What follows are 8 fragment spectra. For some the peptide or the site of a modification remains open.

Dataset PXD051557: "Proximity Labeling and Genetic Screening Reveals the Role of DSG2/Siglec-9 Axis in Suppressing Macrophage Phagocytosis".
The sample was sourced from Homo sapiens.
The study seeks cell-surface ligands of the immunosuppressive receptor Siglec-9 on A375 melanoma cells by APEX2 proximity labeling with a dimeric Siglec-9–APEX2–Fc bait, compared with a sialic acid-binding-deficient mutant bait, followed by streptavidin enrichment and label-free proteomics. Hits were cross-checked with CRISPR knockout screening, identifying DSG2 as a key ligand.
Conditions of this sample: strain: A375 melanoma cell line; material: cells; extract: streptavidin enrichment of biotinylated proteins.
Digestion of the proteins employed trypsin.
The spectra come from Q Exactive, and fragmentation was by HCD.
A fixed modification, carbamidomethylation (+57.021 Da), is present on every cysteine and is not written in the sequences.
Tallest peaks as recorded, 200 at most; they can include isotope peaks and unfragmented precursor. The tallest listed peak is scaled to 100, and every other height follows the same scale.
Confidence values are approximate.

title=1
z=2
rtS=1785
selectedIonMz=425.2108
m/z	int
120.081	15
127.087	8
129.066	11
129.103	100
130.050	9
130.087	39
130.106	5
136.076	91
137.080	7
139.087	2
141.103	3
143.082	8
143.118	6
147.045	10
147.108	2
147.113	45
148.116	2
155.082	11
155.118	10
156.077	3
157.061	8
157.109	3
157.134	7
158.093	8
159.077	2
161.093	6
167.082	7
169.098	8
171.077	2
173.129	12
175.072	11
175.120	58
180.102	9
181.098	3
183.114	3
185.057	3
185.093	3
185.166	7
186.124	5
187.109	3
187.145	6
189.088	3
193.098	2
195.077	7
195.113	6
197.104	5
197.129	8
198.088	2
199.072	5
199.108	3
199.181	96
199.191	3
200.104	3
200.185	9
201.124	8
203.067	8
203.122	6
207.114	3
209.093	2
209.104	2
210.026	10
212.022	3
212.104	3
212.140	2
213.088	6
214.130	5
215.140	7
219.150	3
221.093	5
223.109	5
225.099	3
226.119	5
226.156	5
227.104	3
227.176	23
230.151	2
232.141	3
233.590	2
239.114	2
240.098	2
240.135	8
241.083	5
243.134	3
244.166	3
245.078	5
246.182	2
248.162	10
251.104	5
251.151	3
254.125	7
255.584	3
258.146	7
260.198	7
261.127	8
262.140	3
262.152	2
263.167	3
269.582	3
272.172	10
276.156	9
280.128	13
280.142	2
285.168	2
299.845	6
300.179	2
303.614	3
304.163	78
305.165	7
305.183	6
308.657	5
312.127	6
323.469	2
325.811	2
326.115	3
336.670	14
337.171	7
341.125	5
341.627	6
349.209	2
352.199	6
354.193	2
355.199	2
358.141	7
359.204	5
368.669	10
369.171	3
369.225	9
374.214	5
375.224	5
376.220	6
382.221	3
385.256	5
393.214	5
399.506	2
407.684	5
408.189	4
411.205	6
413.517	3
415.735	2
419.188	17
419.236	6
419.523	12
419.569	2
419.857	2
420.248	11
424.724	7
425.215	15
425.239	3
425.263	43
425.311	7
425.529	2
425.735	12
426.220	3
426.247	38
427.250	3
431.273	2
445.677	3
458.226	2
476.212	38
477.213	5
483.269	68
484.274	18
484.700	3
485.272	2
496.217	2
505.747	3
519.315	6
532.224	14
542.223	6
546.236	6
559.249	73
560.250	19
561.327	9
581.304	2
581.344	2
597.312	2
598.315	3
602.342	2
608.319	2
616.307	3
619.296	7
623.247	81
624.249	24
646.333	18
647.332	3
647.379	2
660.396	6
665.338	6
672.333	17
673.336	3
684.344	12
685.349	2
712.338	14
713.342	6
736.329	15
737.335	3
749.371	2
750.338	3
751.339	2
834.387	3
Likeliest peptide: LLM[Oxidation]GDER
Est. probability: 99%
Modified residues: oxidation on M3 | Molecular formula: C34H60N10O13S | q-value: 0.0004
Peak labels: y1-H2O = 157.11 | y1-NH3 = 158.09 | y1 = 175.12 | a2 = 199.18 | a2 iso1 = 200.19 | b2 = 227.18 | y5-CH4SO++ = 280.13 | y5-NH3++ = 303.61 | y2 = 304.16 | y2 iso1 = 305.17 | y5++ = 312.13 | y6-CH4SO++ = 336.67 | y6-CH4SO++ iso1 = 337.17 | y6++ = 368.67 | y6++ iso1 = 369.17 | b3 = 374.21 | precursor-CH4SO++ = 393.21 | y3 = 419.19 | precursor++ = 425.22 | y4 = 476.21 | y4 iso1 = 477.21 | y5-CH4SO = 559.25 | y5-CH4SO iso1 = 560.25 | y5 = 623.25 | y5 iso1 = 624.25 | y6-CH4SO = 672.33 | y6-CH4SO iso1 = 673.34 | y6 = 736.33 | y6 iso1 = 737.34

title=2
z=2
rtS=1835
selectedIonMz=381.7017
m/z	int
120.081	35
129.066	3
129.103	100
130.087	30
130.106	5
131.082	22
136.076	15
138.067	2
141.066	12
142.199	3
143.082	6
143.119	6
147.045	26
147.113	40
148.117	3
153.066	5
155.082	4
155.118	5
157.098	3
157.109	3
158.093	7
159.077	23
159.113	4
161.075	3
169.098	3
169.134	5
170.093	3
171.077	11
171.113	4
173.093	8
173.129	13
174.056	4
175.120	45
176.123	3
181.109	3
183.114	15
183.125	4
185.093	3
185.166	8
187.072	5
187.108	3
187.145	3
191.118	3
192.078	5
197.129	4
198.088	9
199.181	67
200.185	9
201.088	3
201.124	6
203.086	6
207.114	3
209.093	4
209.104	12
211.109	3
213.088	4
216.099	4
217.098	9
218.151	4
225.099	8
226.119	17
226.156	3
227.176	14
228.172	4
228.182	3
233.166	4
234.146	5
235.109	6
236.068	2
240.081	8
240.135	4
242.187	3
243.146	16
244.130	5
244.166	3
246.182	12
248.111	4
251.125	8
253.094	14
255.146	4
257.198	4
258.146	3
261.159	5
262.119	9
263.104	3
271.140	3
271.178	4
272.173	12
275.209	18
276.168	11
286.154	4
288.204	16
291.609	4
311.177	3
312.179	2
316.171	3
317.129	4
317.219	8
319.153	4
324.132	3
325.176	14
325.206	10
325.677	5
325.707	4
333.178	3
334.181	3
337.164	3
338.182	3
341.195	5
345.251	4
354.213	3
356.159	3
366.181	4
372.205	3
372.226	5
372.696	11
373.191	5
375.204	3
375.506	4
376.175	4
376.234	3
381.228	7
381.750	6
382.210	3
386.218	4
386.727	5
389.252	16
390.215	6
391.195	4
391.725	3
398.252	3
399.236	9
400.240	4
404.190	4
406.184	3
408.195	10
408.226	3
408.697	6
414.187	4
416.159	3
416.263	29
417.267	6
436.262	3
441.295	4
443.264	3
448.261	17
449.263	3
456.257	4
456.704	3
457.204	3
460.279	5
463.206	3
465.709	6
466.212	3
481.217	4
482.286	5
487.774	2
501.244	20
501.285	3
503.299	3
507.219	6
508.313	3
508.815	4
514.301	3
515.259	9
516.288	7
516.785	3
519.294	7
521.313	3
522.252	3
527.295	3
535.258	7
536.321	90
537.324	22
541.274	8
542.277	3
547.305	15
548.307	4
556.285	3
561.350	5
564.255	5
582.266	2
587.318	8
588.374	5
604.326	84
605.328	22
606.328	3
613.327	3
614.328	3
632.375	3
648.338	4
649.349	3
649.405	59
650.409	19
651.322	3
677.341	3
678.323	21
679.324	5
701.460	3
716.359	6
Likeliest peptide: GTGMQIR
Est. probability: 75%
Other possibilities: another sequence or form (25%)
Peak labels: a2 = 131.08 | b2-H2O = 141.07 | y1-H2O = 157.11 | y1-NH3 = 158.09 | b2 = 159.08 | y1 = 175.12 | y1 iso1 = 176.12 | b3-H2O = 198.09 | b3 = 216.10 | y2-NH3 = 271.18 | y2 = 288.20 | internal GMQ = 317.13 | precursor-H2O++ = 372.70 | precursor-NH3++ = 373.19 | y3-H2O = 398.25 | y3-NH3 = 399.24 | y3-NH3 iso1 = 400.24 | y3 = 416.26 | y3 iso1 = 417.27 | y4 = 547.31 | y4 iso1 = 548.31 | y5 = 604.33 | y5 iso1 = 605.33 | y5 iso2 = 606.33

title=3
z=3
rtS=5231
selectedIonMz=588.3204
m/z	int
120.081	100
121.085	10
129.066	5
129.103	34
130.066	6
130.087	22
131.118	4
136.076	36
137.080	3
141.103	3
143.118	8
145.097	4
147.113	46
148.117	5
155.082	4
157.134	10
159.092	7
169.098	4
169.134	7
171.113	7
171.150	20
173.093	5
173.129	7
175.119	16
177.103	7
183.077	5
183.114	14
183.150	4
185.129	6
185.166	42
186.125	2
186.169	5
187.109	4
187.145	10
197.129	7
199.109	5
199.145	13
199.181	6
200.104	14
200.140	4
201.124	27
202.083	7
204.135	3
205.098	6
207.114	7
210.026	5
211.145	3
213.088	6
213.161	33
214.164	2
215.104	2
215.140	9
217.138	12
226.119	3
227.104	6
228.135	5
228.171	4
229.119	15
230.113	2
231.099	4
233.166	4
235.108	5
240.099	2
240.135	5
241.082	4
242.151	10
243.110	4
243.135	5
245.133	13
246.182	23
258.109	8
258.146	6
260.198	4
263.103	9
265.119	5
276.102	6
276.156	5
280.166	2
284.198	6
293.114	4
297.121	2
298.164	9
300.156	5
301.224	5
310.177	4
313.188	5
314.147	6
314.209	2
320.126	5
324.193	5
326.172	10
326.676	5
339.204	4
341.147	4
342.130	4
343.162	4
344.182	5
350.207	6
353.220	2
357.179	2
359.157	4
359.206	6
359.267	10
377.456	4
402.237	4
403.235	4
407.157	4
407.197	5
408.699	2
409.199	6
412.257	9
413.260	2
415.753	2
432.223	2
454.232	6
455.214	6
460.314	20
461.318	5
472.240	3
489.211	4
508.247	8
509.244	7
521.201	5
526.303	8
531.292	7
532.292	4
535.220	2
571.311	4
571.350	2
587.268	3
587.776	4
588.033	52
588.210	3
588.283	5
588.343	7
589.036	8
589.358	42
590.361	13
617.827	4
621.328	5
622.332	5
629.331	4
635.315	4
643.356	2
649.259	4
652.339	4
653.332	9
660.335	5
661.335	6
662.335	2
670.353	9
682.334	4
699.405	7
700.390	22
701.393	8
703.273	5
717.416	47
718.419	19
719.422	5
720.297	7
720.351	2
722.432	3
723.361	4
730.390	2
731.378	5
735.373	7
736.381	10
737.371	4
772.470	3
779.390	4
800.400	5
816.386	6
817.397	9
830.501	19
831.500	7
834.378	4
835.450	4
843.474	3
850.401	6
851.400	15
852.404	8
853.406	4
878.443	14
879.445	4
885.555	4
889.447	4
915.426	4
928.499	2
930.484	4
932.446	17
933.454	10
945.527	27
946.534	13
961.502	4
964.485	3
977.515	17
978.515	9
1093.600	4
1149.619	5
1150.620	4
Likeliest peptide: no peptide assigned

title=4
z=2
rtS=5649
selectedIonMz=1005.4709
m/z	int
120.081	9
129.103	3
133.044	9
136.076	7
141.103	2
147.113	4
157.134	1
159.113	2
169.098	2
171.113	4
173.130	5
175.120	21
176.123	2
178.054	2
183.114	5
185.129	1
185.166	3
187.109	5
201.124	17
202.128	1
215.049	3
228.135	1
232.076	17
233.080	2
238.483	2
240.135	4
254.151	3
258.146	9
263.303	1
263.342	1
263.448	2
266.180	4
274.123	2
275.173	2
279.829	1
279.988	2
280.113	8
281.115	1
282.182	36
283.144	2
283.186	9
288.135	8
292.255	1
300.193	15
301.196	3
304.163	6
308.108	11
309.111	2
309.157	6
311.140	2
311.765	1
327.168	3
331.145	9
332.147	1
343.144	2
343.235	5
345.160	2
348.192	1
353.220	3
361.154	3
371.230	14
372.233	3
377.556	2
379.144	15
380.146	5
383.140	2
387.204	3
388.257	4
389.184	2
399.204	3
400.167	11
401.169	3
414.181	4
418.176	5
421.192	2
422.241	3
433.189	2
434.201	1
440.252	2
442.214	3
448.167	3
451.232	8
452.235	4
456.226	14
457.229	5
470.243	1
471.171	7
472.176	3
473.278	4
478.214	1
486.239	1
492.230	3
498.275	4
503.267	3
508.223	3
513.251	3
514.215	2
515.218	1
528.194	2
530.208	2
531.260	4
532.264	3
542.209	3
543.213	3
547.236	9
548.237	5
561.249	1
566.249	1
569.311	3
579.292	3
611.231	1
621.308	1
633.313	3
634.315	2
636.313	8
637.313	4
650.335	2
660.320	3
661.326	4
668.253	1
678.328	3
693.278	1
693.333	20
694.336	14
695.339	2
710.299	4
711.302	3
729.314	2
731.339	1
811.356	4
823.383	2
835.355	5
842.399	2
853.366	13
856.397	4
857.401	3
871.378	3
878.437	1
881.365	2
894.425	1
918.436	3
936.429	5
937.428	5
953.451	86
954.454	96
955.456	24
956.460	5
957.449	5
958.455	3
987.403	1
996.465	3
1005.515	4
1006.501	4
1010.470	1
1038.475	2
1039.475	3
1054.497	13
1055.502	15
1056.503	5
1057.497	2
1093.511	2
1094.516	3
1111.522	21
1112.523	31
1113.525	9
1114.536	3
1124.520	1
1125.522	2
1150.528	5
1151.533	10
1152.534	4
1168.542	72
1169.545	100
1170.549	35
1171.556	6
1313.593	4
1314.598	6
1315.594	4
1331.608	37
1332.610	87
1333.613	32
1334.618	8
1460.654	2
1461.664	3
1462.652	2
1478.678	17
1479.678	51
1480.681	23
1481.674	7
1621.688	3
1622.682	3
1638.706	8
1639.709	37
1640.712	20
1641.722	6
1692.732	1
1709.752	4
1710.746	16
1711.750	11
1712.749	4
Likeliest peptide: unidentified

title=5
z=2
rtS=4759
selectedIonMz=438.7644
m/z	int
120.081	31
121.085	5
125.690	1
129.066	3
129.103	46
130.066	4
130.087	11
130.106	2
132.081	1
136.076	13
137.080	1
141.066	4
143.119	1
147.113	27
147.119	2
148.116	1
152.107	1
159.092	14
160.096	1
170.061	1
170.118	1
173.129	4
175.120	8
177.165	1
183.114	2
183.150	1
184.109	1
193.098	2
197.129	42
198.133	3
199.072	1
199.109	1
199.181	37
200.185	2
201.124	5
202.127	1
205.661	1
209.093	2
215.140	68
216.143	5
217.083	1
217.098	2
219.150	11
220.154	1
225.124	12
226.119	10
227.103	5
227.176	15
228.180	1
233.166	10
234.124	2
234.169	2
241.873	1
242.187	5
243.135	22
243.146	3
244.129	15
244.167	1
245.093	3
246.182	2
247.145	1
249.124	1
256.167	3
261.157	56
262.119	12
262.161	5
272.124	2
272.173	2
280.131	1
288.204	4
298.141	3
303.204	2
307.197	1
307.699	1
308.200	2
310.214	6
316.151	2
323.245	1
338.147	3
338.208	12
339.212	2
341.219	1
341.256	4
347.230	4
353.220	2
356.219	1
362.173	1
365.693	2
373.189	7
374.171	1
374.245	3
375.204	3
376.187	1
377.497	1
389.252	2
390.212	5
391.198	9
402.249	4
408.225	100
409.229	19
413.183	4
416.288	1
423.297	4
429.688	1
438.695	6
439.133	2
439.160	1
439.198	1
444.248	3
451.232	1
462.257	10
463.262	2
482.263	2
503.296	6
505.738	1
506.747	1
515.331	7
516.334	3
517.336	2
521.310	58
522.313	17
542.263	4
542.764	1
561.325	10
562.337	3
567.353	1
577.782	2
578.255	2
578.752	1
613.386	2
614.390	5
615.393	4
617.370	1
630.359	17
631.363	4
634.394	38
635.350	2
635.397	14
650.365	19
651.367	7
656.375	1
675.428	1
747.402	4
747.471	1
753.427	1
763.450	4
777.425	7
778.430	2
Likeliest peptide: ELLIFNK
Est. probability: 95%
Modified residues: none | Molecular formula: C42H69N9O11 | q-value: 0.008
Peak labels: imm F = 120.08 | imm F iso1 = 121.09 | y1-H2O = 129.10 | y1-NH3 = 130.09 | y1-H2O iso1 = 130.11 | y1 = 147.11 | y1 iso1 = 148.12 | internal LL-CO = 199.18 | internal LL-CO iso1 = 200.19 | a2 = 215.14 | a2 iso1 = 216.14 | b2-H2O = 225.12 | internal LL = 227.18 | internal LL iso1 = 228.18 | internal FN-CO = 234.12 | b2 = 243.14 | y2-H2O = 243.15 | y2-NH3 = 244.13 | y2 = 261.16 | internal FN = 262.12 | y2 iso1 = 262.16 | b3-H2O = 338.21 | b3-H2O iso1 = 339.21 | b3 = 356.22 | y6++ = 374.25 | internal IFN = 375.20 | y3-H2O = 390.21 | y3-NH3 = 391.20 | y3 = 408.23 | y3 iso1 = 409.23 | y4-H2O = 503.30 | y4 = 521.31 | y4 iso1 = 522.31 | y5-NH3 = 617.37 | y5 = 634.39 | y5 iso1 = 635.40 | y6 = 747.47

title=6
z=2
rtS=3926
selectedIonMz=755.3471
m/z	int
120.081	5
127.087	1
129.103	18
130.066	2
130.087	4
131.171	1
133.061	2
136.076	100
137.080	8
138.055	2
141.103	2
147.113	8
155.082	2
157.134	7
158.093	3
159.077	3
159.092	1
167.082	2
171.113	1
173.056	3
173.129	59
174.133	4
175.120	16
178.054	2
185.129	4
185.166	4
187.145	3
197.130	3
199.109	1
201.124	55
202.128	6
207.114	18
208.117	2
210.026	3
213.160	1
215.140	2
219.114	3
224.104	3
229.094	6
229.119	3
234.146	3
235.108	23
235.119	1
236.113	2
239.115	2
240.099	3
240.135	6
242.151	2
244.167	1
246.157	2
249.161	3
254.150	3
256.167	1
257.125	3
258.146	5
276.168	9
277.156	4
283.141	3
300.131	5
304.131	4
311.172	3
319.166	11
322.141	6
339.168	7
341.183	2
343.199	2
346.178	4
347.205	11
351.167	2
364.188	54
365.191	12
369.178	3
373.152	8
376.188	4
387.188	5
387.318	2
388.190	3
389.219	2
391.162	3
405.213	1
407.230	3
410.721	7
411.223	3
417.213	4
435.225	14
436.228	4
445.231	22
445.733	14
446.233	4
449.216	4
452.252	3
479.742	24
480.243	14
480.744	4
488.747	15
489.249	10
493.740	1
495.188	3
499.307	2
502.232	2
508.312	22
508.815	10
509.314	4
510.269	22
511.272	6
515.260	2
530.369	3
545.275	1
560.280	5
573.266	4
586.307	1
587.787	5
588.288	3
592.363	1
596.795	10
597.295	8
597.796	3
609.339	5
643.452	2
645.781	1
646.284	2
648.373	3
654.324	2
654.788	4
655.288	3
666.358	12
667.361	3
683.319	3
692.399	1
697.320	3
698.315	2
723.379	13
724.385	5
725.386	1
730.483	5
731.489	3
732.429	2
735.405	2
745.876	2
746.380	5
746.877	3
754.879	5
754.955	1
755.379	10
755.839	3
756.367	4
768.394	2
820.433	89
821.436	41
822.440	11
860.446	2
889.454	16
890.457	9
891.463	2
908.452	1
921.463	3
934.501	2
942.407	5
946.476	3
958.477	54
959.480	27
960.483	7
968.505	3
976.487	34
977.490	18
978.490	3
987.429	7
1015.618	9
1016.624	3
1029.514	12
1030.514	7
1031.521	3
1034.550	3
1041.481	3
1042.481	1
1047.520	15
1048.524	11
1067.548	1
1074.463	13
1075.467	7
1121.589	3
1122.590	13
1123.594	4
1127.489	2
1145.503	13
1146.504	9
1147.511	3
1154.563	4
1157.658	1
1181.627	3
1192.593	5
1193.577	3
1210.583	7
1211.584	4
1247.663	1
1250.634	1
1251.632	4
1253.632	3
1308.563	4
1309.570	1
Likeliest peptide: unassigned

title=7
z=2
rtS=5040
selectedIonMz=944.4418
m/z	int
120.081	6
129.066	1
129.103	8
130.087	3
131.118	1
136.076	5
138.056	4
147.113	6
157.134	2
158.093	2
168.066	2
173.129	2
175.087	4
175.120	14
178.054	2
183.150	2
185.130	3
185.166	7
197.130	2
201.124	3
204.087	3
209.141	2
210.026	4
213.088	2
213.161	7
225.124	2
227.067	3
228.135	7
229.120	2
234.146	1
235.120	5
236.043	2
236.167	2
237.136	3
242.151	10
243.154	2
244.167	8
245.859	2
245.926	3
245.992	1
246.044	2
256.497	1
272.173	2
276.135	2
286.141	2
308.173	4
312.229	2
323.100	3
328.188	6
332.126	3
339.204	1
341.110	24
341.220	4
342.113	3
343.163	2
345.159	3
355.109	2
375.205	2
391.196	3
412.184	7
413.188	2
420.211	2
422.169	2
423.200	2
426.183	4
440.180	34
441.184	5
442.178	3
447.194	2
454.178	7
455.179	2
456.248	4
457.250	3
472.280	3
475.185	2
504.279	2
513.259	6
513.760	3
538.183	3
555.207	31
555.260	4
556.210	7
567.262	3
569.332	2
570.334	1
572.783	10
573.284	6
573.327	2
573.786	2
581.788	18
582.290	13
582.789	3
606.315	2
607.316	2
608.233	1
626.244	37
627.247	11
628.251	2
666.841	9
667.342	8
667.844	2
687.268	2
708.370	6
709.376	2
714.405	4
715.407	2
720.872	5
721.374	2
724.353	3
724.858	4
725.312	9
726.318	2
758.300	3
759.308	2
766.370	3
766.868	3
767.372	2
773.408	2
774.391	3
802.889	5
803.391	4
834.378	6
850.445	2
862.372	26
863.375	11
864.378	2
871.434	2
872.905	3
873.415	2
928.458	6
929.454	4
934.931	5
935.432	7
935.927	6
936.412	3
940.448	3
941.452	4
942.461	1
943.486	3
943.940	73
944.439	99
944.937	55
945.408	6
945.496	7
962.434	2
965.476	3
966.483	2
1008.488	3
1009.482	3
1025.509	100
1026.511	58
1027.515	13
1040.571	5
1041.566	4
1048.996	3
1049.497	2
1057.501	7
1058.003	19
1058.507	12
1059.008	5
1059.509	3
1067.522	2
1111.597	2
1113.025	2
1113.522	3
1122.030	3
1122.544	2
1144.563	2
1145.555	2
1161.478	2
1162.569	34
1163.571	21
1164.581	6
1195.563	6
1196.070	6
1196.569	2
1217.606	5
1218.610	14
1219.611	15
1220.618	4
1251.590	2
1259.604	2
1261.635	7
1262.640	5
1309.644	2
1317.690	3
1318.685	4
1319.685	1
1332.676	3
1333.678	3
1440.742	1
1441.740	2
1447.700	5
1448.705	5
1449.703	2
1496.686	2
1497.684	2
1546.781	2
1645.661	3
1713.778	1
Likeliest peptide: unknown

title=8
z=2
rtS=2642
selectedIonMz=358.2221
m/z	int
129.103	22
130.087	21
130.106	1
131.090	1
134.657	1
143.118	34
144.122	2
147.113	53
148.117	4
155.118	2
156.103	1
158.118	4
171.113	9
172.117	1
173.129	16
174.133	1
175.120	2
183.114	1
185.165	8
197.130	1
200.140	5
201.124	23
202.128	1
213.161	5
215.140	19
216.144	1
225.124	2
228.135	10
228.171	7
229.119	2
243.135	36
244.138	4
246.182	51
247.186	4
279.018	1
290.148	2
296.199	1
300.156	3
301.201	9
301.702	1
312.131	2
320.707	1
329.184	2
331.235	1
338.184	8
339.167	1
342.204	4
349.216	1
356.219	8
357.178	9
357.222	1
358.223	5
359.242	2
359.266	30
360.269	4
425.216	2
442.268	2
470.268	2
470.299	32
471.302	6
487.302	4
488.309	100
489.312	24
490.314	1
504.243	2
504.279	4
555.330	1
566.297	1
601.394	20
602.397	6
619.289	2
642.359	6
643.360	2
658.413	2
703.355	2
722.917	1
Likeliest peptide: GGIEIVK
Est. probability: 80%
Other possibilities: another sequence or form (20%)
Peak labels: y1-H2O = 129.10 | y1-NH3 = 130.09 | y1-H2O iso1 = 130.11 | y1-NH3 iso1 = 131.09 | internal GI-CO = 143.12 | internal GI-CO iso1 = 144.12 | y1 = 147.11 | y1 iso1 = 148.12 | internal GI = 171.11 | internal GI iso1 = 172.12 | internal IV-CO = 185.17 | a3 = 200.14 | internal IV = 213.16 | internal IE-CO = 215.14 | internal IE-CO iso1 = 216.14 | internal IE-H2O = 225.12 | b3 = 228.14 | y2-H2O = 228.17 | internal IE = 243.14 | internal IE iso1 = 244.14 | y2 = 246.18 | y2 iso1 = 247.19 | internal GIE = 300.16 | y5++ = 301.20 | y5++ iso1 = 301.70 | y6-H2O++ = 320.71 | b4-H2O = 339.17 | internal EIV = 342.20 | precursor-H2O++ = 349.22 | internal IEI = 356.22 | internal IEI iso1 = 357.22 | precursor++ = 358.22 | y4-H2O = 470.30 | y4-H2O iso1 = 471.30 | y4 = 488.31 | y4 iso1 = 489.31 | y4 iso2 = 490.31 | y5 = 601.39 | y5 iso1 = 602.40 | y6 = 658.41